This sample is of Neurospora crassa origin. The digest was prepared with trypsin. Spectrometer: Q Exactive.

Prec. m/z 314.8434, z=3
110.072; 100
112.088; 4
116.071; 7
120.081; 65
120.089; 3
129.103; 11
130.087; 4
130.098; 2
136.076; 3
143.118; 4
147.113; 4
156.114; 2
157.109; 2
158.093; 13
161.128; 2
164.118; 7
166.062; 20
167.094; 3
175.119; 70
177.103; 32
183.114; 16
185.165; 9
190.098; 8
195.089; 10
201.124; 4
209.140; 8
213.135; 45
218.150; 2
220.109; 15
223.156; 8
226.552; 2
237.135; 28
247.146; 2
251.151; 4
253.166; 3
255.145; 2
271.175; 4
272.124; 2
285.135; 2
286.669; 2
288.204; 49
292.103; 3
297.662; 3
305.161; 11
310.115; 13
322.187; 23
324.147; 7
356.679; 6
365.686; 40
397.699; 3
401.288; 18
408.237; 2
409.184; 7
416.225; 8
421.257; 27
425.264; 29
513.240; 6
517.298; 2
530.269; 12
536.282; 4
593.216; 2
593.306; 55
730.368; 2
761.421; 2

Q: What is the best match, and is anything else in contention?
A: LVHGDVFR
ID confidence: 99%

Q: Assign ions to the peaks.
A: 110.07 (immonium H), 112.09 (immonium R-NH3), 120.08 (immonium F), 157.11 (y1-H2O+), 158.09 (y1-NH3+), 167.09 (HG-CO internal), 175.12 (y1+), 185.17 (a2+), 195.09 (HG internal), 209.14 (VH-CO internal), 237.14 (VH internal), 247.15 (VF internal), 272.12 (GDV internal), 305.16 (y2-NH3+), 310.12 (HGD internal), 322.19 (y2+), 356.68 (y6-H2O++), 365.69 (y6++), 409.18 (VHGD internal), 421.26 (y3+), 536.28 (y4+), 593.31 (y5+), 730.37 (y6+)